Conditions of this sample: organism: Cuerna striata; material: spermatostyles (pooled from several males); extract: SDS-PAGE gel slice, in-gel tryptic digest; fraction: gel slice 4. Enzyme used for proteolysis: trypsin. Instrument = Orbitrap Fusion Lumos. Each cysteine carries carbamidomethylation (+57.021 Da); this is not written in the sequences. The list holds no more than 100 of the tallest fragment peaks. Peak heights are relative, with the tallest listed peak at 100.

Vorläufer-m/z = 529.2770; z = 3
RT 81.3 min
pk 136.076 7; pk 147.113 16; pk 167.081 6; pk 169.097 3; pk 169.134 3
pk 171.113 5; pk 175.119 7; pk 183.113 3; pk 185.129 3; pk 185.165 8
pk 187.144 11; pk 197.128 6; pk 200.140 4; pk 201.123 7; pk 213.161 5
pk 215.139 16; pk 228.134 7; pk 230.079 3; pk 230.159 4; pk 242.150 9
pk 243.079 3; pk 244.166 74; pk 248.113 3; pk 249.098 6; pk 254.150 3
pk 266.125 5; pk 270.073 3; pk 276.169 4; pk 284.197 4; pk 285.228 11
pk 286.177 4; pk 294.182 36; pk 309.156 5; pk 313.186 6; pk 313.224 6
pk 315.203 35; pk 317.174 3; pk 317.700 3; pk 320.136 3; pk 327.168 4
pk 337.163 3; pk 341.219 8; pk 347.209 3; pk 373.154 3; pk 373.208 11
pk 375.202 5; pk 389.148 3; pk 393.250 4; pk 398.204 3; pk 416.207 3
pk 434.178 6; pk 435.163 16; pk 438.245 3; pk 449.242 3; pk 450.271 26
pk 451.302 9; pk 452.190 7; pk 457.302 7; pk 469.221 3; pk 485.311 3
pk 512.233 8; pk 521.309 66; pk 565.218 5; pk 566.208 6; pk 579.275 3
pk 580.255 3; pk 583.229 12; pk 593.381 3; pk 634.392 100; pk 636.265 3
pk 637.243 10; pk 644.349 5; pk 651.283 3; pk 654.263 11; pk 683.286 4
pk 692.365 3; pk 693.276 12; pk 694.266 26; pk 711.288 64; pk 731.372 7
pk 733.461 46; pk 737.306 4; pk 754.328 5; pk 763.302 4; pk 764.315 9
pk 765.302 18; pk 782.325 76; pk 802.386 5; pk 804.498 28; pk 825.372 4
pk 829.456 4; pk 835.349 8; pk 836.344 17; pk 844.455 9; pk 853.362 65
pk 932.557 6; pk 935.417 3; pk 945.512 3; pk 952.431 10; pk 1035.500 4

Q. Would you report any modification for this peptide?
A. No reportable modification.

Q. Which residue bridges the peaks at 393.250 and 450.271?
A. The match is glycine (G): gap 57.021, residue mass 57.021.

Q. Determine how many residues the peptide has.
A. 16 residues long.

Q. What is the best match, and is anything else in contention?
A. QHADMAGAAVIAGVFK
Match confidence: secure

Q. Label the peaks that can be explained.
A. 147.113 y1 | 171.113 internal AV | 185.129 internal IA | 185.165 internal VI-28 | 197.128 y3(2+) | 213.161 internal VI | 228.134 internal AGV | 242.150 internal AAV | 248.113 b2-18 | 249.098 b2-17 | 266.125 b2 | 276.169 y2-18 | 284.197 internal AVI | 294.182 y2 | 317.700 y6(2+) | 320.136 b3-17 | 337.163 b3 | 341.219 internal VIAG | 375.202 internal AGVF | 389.148 internal ADMA | 393.250 y3 | 434.178 b4-18 | 435.163 b4-17 | 450.271 y4 | 452.190 b4 | 521.309 y5 | 565.218 b5-18 | 566.208 b5-17 | 583.229 b5 | 634.392 y6 | 637.243 b6-17 | 654.263 b6 | 693.276 b7-18 | 694.266 b7-17 | 711.288 b7 | 733.461 y7 | 754.328 a8 | 764.315 b8-18 | 765.302 b8-17 | 782.325 b8 | 804.498 y8 | 825.372 a9 | 835.349 b9-18 | 836.344 b9-17 | 853.362 b9 | 932.557 y10 | 952.431 b10

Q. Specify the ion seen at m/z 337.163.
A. The ion observed at m/z 337.163 is b3. It represents the first 3 residues (QHA), charge 1+.

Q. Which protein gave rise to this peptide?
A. Cytosol aminopeptidase (g.14109, A0A1B6FE83, Cuerna arida), residues 311 to 326; number of other genes with the same peptide: 1.

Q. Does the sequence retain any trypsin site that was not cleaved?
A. No.